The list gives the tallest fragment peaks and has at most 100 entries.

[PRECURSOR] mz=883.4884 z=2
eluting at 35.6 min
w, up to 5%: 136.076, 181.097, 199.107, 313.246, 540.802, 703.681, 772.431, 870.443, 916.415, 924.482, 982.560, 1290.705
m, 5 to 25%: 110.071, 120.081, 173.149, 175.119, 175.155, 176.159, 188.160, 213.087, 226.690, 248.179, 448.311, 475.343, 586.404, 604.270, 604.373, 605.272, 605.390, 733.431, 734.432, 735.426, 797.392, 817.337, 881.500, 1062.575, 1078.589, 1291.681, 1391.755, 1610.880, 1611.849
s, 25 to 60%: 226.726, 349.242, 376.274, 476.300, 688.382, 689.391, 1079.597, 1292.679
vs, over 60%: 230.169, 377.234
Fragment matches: 376.274 (y1), 475.343 (y2), 604.373 (y3), 733.431 (y4), 1078.589 (y7), 1290.705 (y9), 377.234 (b1), 476.300 (b2), 688.382 (b4), 1291.681 (b9), 349.242 (a1), 448.311 (a2), 181.097 (int(PT-H2O)), 199.107 (int(PT)), 213.087 (int(PD)), 120.081 (F immonium), 230.169 (intact tag)
Assignment: (+229.16)-FVPDPTFEEVK(+229.16) 99%
PTMs: a TMT 6/10/11-plex tag on the N-terminus and a TMT 6/10/11-plex tag on K11
Theoretical neutral mass: 1764.9704 Da
Precursor error: -4.6 ppm
Explained intensity: 56%
Backbone bonds with an ion: 7 of 10
Stretches of unproven order: P3-D4, P5-F7

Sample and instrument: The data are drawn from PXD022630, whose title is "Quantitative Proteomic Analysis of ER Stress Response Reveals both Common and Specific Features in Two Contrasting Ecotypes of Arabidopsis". Organism of origin: Arabidopsis thaliana. Conditions of this sample: material: whole seedlings. Protein digestion was performed with trypsin. Fragmentation: HCD; instrument: Q Exactive.